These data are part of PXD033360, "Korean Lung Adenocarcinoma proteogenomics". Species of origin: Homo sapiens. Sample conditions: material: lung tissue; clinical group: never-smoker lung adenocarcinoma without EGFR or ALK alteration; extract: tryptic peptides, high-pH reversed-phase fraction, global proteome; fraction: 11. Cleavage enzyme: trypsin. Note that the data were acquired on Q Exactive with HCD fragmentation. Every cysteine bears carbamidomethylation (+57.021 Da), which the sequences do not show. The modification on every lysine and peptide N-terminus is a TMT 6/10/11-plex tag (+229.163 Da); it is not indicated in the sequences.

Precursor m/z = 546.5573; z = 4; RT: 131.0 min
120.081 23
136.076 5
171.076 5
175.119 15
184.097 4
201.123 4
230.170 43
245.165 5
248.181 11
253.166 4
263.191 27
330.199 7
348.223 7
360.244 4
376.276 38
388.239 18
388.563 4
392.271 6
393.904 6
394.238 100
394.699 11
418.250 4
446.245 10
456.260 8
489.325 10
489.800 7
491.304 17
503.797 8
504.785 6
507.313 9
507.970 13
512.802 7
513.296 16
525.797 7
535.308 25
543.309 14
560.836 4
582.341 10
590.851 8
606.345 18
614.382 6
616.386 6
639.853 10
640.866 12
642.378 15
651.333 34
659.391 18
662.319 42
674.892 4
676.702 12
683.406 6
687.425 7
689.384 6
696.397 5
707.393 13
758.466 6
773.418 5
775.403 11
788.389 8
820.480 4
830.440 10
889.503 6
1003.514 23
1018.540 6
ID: SETDLLDIRSEYKR (prob. 98%)
Modifications: only the fixed ones
Chemical formula: C89[13C]8H161N23[15N]2O31
Calculated monoisotopic mass: 2182.1999 Da
Precursor mass error: +0.1 ppm
Explained intensity: 39%
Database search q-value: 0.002
Protein match: Annexin A11 (ANXA11, P50995)
Species: Homo sapiens
Neutral mass: 2182.200 Da
Order taken from the database: S1-E2, T3-D4, L6-D7, I8-R9, S10-E11, Y12-K13
Assignments: imm Y (136.08); y1 (175.12); whole tag (230.17); y3 2+ (348.22); y7 3+ (394.24); a2 (418.25); b2 (446.25); y5 2+ (456.26); y10 3+ (507.97); y6-NH3 2+ (525.80); y7-NH3 2+ (582.34); y7 2+ (590.85); y8-NH3 2+ (639.85); b4 (662.32); y9-NH3 2+ (696.40); b5 (775.40); b7 (1003.51)